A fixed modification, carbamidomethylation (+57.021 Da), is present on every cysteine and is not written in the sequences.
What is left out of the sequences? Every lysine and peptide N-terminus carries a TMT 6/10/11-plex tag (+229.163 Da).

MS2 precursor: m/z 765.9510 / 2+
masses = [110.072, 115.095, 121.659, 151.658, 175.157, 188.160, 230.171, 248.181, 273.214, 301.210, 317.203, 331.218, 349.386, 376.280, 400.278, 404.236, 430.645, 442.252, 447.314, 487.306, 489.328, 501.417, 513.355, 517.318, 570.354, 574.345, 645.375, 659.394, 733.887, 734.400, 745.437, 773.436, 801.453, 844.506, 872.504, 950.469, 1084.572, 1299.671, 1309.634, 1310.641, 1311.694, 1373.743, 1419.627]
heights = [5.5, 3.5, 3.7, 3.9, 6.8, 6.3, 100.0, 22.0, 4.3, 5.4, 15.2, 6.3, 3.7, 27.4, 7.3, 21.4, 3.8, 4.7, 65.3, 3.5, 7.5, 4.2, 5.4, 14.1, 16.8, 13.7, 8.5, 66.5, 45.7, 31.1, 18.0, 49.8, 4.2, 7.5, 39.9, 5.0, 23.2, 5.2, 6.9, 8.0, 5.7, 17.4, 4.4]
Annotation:
intact tag 230.171
b1 317.203
y1 376.280
b2 404.236
y2 447.314
a3 489.328
b3 517.318
b4 574.345
b5 645.375
y4 659.394
a6 745.437
b6 773.436
a7 844.506
b7 872.504
b9 1084.572
Hits:
  SSLGAQVPDAK, probability 99%
Chemical formula: C61[13C]8H117N15[15N]2O21
From protein: Dolichyl-diphosphooligosaccharide--protein glycosyltransferase subunit 2 (RPN2, P04844)
Neutral mass: 1529.887 Da
Specificity: one end was not made by the enzyme
Order not shown by the fragments: P8-D9

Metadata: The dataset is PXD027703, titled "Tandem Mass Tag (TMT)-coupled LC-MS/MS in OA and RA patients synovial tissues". The sample was taken from Homo sapiens. Experimental condition: run type: fraction series; material: synovial tissue; mixed groups: rheumatoid arthritis pools and osteoarthritis pools; extract: high pH reversed-phase peptide fraction. The digestion used trypsin. Instrument used: Q Exactive. Fragmentation used: HCD.